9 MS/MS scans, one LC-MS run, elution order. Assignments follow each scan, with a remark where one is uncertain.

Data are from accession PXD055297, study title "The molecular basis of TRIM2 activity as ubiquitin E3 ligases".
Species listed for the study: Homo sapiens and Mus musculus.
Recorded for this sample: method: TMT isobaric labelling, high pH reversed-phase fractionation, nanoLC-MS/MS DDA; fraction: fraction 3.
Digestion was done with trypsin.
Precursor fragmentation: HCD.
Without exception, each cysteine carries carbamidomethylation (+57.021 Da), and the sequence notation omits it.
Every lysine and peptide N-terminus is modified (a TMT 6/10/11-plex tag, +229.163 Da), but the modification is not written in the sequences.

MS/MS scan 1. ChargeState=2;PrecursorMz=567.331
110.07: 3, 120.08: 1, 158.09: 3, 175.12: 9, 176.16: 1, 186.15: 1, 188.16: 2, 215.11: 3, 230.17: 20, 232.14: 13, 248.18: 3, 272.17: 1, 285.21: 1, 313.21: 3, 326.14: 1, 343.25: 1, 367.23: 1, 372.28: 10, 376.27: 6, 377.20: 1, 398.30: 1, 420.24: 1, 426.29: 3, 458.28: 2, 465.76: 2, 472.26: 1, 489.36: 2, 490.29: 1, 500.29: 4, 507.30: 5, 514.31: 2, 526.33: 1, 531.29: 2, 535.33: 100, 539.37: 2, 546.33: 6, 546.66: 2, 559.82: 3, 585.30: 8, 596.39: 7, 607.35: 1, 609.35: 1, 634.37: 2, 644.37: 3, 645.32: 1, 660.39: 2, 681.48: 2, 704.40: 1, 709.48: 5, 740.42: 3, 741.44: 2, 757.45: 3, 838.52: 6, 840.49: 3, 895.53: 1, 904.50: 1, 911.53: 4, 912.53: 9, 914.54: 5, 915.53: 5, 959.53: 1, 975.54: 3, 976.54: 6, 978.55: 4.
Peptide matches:
1. M[+15.9949]ILGLEGR: 90%
Fragment annotation: y(1) 175.12, y(2) 232.14, y(5) 531.29, y(6) 644.37, y(7) 757.45, b(1) 377.20, b(4) 660.39, b(7) 959.53, y(1)-17 158.09, y(2)-17 215.11, y(7)-17 740.42, b(2)-64 426.29, b(3)-64 539.37, b(4)-64 596.39, b(5)-64 709.48, b(6)-64 838.52, prec-64(2+) 535.33, whole tag 230.17

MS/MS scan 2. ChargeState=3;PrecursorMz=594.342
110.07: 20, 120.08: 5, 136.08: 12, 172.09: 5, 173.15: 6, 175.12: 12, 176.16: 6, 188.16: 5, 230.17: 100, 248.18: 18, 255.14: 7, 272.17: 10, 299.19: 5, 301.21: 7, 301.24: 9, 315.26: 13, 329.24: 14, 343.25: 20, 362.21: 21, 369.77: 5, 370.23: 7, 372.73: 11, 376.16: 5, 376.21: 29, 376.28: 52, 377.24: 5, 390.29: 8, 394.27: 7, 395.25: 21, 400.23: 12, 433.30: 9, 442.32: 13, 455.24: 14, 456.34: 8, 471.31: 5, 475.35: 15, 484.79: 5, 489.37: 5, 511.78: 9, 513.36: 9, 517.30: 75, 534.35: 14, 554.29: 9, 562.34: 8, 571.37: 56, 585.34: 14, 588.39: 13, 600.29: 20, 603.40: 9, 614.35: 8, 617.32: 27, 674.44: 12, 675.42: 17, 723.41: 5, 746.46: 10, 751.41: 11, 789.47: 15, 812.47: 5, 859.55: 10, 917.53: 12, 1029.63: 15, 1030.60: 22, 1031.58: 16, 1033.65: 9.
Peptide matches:
1. S[-18.0106]AFPHLQDAQVK: 90%
Fragment annotation: y(1) 376.28, y(2) 475.35, y(3) 603.40, y(4) 674.44, y(5) 789.47, y(6) 917.53, y(7) 1030.60, b(1) 299.19, b(2) 370.23, b(3) 517.30, b(4) 614.35, b(5) 751.41, b(5)(2+) 376.21, b(8)(2+) 554.29, imm H 110.07, imm F 120.08, whole tag 230.17

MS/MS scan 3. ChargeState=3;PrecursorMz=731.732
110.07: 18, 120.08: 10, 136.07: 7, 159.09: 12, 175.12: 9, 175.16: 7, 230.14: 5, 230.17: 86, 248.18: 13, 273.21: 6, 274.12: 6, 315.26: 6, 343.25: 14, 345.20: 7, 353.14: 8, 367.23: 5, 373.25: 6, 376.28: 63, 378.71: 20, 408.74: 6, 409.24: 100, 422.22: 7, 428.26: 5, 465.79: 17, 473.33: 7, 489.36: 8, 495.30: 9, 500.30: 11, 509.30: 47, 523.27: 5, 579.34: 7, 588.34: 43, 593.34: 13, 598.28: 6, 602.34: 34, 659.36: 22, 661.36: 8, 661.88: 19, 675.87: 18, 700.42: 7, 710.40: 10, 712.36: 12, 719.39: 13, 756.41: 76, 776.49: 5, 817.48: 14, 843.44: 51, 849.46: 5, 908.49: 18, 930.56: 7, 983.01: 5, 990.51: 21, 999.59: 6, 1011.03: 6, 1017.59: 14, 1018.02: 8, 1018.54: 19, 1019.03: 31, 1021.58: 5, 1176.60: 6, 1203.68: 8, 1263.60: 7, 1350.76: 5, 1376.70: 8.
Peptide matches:
1. DKDISWFSPN[-17.0265]GEK: 70%
2. other: 30%
Fragment annotation: y(1) 376.28, y(4) 659.36, y(5) 756.41, y(5)(2+) 378.71, y(6) 843.44, y(6)(2+) 422.22, y(7) 990.51, y(9) 1263.60, y(10) 1376.70, b(1) 345.20, b(3) 817.48, b(3)(2+) 409.24, b(4) 930.56, b(4)(2+) 465.79, b(5) 1017.59, b(5)(2+) 509.30, b(6) 1203.68, b(6)(2+) 602.34, b(7) 1350.76, b(7)(2+) 675.87, b(8)(2+) 719.39, b(5)-18 999.59, b(5)-18(2+) 500.30, b(6)-18(2+) 593.34, b(8)-18(2+) 710.40, imm F 120.08, imm W 159.09, whole tag 230.17

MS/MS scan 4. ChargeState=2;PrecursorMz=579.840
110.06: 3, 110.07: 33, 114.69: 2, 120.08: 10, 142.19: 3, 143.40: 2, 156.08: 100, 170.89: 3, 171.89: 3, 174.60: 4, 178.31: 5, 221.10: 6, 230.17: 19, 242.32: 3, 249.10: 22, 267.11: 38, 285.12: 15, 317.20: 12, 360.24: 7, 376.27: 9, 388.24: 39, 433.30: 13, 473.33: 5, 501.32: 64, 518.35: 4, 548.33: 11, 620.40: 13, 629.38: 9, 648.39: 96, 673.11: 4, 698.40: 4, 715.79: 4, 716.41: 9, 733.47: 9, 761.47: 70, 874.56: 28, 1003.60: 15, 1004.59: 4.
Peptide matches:
1. SALFLLEH: 99%
Fragment annotation: y(1) 156.08, y(2) 285.12, b(1) 317.20, b(2) 388.24, b(3) 501.32, b(4) 648.39, b(5) 761.47, b(6) 874.56, b(7) 1003.60, y(2)-18 267.11, a(2) 360.24, a(3) 473.33, a(4) 620.40, a(5) 733.47, imm H 110.07, imm F 120.08, whole tag 230.17

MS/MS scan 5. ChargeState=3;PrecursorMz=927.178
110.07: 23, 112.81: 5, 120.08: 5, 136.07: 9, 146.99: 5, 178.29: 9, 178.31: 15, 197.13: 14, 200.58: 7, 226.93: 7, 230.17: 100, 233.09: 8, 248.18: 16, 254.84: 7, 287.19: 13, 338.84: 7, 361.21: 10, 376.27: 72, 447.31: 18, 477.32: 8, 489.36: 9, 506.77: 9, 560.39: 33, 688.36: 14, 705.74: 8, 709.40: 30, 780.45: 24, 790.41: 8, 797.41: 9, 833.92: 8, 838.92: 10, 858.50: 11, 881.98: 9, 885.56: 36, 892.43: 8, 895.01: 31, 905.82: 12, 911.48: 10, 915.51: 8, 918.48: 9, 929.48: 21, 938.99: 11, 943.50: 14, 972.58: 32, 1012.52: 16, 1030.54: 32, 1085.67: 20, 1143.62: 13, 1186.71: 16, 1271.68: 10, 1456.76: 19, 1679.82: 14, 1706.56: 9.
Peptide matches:
1. GPPLDAYSIQGQHTISPLDLAK: 90%
Fragment annotation: y(1) 376.27, y(2) 447.31, y(3) 560.39, y(6) 885.56, y(7) 972.58, y(8) 1085.67, y(9) 1186.71, b(1) 287.19, b(5) 709.40, b(6) 780.45, b(7) 943.50, b(8) 1030.54, b(9) 1143.62, b(10) 1271.68, b(12) 1456.76, b(13)(2+) 797.41, b(8)-18 1012.52, b(14)-18(2+) 838.92, b(16)-18(2+) 938.99, a(7) 915.51, imm H 110.07, imm Y 136.07, whole tag 230.17

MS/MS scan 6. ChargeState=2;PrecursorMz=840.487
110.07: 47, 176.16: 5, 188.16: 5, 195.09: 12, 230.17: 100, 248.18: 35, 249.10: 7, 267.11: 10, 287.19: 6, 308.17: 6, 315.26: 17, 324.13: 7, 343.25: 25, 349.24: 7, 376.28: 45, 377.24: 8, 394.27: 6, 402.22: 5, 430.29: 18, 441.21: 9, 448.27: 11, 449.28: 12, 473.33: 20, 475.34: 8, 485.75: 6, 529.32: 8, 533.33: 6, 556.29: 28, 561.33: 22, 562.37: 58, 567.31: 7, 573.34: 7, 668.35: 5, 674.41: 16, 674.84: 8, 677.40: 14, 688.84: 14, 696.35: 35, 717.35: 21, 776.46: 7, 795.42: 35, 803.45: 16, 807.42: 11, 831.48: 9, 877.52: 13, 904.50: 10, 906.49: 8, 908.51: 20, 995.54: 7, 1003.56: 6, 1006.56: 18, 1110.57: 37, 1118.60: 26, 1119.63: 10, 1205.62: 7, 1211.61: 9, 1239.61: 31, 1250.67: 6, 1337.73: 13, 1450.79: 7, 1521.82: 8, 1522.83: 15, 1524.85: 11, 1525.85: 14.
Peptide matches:
1. LSMLETVDSVK: 99%
Fragment annotation: y(1) 376.28, y(2) 475.34, y(3) 562.37, y(4) 677.40, y(5) 776.46, y(6) 877.52, y(7) 1006.56, y(8) 1119.63, y(9) 1250.67, y(10) 1337.73, b(1) 343.25, b(2) 430.29, b(3) 561.33, b(4) 674.41, b(5) 803.45, b(6) 904.50, b(7) 1003.56, b(8) 1118.60, b(9) 1205.62, a(1) 315.26, a(3) 533.33, prec-18(2+) 831.48, whole tag 230.17

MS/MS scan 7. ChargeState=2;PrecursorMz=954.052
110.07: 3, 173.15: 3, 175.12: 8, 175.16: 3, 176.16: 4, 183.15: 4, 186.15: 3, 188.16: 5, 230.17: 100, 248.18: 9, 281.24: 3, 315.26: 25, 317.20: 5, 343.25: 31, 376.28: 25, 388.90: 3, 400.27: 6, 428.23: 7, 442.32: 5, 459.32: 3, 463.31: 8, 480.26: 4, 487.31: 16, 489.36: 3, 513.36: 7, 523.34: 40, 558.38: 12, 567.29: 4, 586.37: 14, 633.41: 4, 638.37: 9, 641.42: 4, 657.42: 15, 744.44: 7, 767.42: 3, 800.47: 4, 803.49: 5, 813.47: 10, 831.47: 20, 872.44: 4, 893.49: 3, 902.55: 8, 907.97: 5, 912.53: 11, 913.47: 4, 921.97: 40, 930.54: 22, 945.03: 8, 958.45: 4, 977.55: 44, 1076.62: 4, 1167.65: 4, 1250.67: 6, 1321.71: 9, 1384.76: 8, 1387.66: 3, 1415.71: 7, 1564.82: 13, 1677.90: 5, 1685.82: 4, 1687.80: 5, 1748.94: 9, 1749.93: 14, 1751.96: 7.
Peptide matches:
1. IGSVASSVPLEDFK: 99%
Fragment annotation: y(1) 376.28, y(2) 523.34, y(3) 638.37, y(4) 767.42, y(6) 977.55, y(7) 1076.62, y(9) 1250.67, y(10) 1321.71, y(13) 1564.82, b(1) 343.25, b(2) 400.27, b(3) 487.31, b(4) 586.37, b(5) 657.42, b(6) 744.44, b(7) 831.47, b(8) 930.54, b(12) 1384.76, b(7)-18 813.47, b(8)-18 912.53, a(1) 315.26, a(3) 459.32, a(4) 558.38, a(8) 902.55, prec-18(2+) 945.03, whole tag 230.17

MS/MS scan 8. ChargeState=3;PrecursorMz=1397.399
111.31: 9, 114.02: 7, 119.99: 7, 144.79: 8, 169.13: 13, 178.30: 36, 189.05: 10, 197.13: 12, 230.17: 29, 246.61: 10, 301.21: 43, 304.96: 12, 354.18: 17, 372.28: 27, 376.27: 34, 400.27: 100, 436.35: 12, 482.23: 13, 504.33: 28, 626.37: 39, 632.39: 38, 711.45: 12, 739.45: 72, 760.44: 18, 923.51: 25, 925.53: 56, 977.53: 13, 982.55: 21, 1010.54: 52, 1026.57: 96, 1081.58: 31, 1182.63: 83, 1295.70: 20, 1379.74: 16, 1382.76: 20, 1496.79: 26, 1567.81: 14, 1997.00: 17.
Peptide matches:
1. AVPEIWTPAGQQSSTTPVLGPSSTANSITASYQQQK picked at isotope +1: 95%
Fragment annotation: y(1) 376.27, y(2) 504.33, y(3) 632.39, y(4) 760.44, y(5) 923.51, y(6) 1010.54, y(7) 1081.58, y(8) 1182.63, y(9) 1295.70, y(10) 1382.76, y(11) 1496.79, y(12) 1567.81, y(17) 1997.00, b(1) 301.21, b(2) 400.27, b(4) 626.37, b(5) 739.45, b(6) 925.53, b(7) 1026.57, b(11) 1379.74, a(2) 372.28, internal VP-28 169.13, internal VP 197.13, internal PAGQQ 482.23, whole tag 230.17

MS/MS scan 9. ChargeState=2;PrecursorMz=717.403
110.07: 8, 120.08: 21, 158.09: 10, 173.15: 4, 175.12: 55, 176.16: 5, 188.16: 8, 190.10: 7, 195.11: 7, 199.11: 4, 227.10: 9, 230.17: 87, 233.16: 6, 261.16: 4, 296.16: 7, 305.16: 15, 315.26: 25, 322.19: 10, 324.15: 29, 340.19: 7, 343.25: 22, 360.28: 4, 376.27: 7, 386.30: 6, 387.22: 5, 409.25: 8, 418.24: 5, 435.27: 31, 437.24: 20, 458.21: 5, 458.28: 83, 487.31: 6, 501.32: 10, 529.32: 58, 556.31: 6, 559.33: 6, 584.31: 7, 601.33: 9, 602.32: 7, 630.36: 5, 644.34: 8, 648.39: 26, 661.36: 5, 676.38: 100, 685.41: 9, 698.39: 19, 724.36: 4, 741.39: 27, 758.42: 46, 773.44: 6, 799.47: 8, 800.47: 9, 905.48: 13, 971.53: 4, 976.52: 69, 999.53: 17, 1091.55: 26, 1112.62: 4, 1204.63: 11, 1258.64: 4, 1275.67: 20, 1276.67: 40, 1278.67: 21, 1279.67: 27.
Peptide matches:
1. LDAFPPELFR: 99%
Fragment annotation: y(1) 175.12, y(2) 322.19, y(3) 435.27, y(5) 661.36, y(6) 758.42, y(7) 905.48, y(8) 976.52, y(9) 1091.55, b(1) 343.25, b(2) 458.28, b(3) 529.32, b(4) 676.38, b(5) 773.44, b(7) 999.53, b(8) 1112.62, y(1)-17 158.09, y(2)-17 305.16, y(3)-17 418.24, y(5)-17 644.34, y(6)-17 741.39, a(1) 315.26, a(3) 501.32, a(4) 648.39, internal PP 195.11, internal PE-28 199.11, internal PE 227.10, internal LF-28 233.16, internal LF 261.16, internal PPE 324.15, internal PEL 340.19, internal PPEL 437.24, internal PPELF 584.31, imm F 120.08, whole tag 230.17